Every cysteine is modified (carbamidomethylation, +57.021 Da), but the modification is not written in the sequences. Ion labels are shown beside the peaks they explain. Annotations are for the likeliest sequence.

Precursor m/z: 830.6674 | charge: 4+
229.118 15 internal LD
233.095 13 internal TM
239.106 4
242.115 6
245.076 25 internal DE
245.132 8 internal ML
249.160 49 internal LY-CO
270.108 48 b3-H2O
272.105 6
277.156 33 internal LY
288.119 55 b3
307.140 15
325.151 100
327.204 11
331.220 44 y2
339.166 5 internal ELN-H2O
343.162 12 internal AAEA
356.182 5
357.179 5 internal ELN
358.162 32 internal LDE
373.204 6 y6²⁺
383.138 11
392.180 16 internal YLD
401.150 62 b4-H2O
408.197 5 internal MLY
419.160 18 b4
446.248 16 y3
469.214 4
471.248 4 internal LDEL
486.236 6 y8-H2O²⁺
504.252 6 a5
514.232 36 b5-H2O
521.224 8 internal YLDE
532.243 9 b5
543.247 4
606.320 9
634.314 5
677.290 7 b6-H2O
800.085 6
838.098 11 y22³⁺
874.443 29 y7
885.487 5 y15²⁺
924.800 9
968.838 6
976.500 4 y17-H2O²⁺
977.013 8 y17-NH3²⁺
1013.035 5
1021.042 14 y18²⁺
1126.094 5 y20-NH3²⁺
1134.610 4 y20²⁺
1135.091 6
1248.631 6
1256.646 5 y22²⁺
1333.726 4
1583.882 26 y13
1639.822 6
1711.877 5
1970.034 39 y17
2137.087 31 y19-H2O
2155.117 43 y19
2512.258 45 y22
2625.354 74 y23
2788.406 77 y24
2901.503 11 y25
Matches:
1. EGTMLYLDELNAAEADVLLRLDEALDDRR [99%]
Modified residues: none
Formula: C141H231N39O51S
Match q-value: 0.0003
Protein: Putative NorQ like ATPase (NVIE_017710, A0A060HLD6)
Protein positions: 98-126
Measured neutral mass: 3318.640 Da
Stretches of unproven order: E1-T3, D8-E9, A13-E14, A15-D16, V17-D22, A24-D26

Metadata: The biological material was derived from Nitrososphaera viennensis EN76. The proteins had been digested by trypsin. What were the spectra measured on? Q Exactive Plus. Note that fragments of known charge are reported as if singly charged.